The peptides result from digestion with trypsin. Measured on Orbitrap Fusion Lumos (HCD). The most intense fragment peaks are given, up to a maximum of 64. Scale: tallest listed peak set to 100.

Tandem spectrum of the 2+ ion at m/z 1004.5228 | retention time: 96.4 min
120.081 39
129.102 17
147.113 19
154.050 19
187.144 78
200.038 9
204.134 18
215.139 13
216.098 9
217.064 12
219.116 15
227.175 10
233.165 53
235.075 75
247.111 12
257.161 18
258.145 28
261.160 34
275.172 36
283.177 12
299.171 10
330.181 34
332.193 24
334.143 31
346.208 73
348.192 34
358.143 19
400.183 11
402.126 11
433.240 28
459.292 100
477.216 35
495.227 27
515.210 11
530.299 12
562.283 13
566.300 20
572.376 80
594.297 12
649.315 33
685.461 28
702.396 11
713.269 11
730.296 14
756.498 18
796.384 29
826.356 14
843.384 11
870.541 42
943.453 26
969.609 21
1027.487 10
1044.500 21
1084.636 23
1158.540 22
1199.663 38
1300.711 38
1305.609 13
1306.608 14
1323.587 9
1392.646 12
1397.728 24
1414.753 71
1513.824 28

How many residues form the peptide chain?
Residue count: 18.

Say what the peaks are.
{"y1": 147.113, "y2": 275.172, "y3": 346.208, "y4": 459.292, "y5": 572.376, "y6": 685.461, "y7": 756.498, "y8": 870.541, "y9": 969.609, "y10": 1084.636, "y11": 1199.663, "y12": 1300.711, "y13": 1414.753, "y14": 1513.824, "b2": 261.160, "b3": 348.192, "b4": 495.227, "b5": 594.297, "b12": 1323.587, "y1-H2O": 129.102, "y2-H2O": 257.161, "y2-NH3": 258.145, "y13-NH3": 1397.728, "b3-H2O": 330.181, "b4-H2O": 477.216, "b5-CH4SO": 530.299, "a2": 233.165, "a5": 566.300, "internal NT": 216.098, "internal SM[+15.9949]-H2O": 217.064, "internal M[+15.9949]V-CO": 219.116, "internal II": 227.175, "internal SM[+15.9949]": 235.075, "internal M[+15.9949]V": 247.111, "internal NAI": 299.171, "internal SM[+15.9949]V": 334.143, "internal DVNA": 400.183, "immonium F": 120.081}

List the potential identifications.
FLSM[+15.9949]VNTDDVNAIILAQK
Reliability: confident

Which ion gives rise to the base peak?
What appears at m/z 459.292 is y4, namely the last 4 residues (LAQK), charge 1+.

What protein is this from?
KxDL motif-containing protein 1 (Kxd1, Q80XH1), residues 15 to 32.